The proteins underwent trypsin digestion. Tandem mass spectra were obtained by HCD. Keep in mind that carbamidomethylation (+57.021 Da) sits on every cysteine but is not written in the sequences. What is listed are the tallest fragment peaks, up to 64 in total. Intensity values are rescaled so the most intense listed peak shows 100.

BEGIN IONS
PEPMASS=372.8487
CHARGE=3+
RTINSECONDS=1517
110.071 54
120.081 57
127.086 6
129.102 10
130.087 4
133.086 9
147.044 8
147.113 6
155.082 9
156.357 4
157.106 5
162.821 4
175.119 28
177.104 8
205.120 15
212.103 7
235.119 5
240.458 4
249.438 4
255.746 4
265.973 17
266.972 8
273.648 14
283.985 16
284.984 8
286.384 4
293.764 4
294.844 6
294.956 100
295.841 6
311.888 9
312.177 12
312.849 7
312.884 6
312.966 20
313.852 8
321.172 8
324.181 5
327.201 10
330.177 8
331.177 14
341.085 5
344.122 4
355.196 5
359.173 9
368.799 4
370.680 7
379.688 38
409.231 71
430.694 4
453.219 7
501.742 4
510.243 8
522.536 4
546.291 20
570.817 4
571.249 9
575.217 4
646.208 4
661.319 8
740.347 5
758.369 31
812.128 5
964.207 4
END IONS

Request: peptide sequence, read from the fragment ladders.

At charge 3+, a precursor m/z of 372.8487 gives a neutral mass of 1115.524 Da.

y series | from C-terminus | start H2O + H+ (19.018):
y1 175.119: +156.101 = R
y2 312.177: +137.058 = H
y3 409.231: +97.054 = P
y4 546.291: +137.060 = H
y5 661.319: +115.028 = D
y6 758.369: +97.050 = P
Step from the final y ion to the whole peptide (MH+): 358.16 = residues left unassigned

b series, N-terminal end first, starting from the mass of a proton (1.007):
b2 155.082: +154.075 = a gap consistent with G + P
b3 212.103: +57.021 = G
b4 359.173: +147.070 = F
b6 571.249: +212.076 = a gap consistent with D + P

Combined: <gap 154.075>GFPDHPHR. These steps give only the mass of each gap.

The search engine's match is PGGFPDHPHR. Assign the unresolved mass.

PG weighs 154.074, for the gap of 154.075.
Whole peptide: calculated 1115.526 Da, measured 1115.524.

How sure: 99%
Peak assignments: {"409.231": "y3", "120.081": "immonium F", "110.071": "immonium H", "379.688": "y6 2+", "758.369": "y6", "175.119": "y1", "546.291": "y4", "205.120": "y3 2+", "273.648": "y4 2+", "331.177": "a4", "312.177": "y2", "155.082": "b2", "571.249": "b6", "359.173": "b4", "510.243": "y9 2+", "661.319": "y5", "453.219": "y7 2+", "212.103": "b3", "370.680": "y6-H2O 2+", "127.086": "a2", "235.119": "internal HP"}